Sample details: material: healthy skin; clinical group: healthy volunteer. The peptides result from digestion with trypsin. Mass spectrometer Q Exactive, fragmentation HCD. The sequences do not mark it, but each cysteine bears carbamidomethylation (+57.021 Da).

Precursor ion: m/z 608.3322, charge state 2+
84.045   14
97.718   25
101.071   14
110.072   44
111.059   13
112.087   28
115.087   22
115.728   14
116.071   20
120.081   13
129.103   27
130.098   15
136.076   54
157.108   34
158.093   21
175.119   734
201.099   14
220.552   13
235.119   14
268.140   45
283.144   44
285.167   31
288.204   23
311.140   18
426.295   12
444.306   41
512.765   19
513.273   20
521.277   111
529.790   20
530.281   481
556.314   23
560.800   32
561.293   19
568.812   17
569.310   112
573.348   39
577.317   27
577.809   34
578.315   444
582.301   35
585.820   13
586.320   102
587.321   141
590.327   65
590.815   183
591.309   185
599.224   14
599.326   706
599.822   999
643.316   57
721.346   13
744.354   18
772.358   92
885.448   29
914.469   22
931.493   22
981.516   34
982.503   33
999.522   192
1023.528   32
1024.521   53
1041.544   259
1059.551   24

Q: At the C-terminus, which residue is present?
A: R = arginine.

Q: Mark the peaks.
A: {"y1": 175.12, "y3": 444.31, "y4": 573.35, "y7": 931.49, "b2": 285.17, "b5": 643.32, "b6": 772.36, "b7": 885.45, "b8": 1041.54, "b8 2+": 521.28, "y1-H2O": 157.11, "y1-NH3": 158.09, "y3-H2O": 426.30, "y7-NH3": 914.47, "b2-NH3": 268.14, "b8-H2O": 1023.53, "b8-NH3": 1024.52, "b8-NH3 2+": 512.77, "a1": 101.07, "parent-H2O 2+": 599.33, "parent-NH3 2+": 599.82, "E-H2O immonium": 84.05, "R-NH3 immonium": 112.09}

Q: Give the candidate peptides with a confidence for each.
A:
1. QRTQEELRR - 98%

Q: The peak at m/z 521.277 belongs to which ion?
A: Peak at m/z 521.277, assigned b8 2+: the first 8 residues (QRTQEELR), charge 2+.

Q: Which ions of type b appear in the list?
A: b2, b5, b6, b7 and b8.

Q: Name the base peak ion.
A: mz=599.822; ion=parent-NH3 2+; description=the whole peptide after loss of ammonia

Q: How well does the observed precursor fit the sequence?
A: m/z (calc) = 608.3313; error = +1.5 ppm.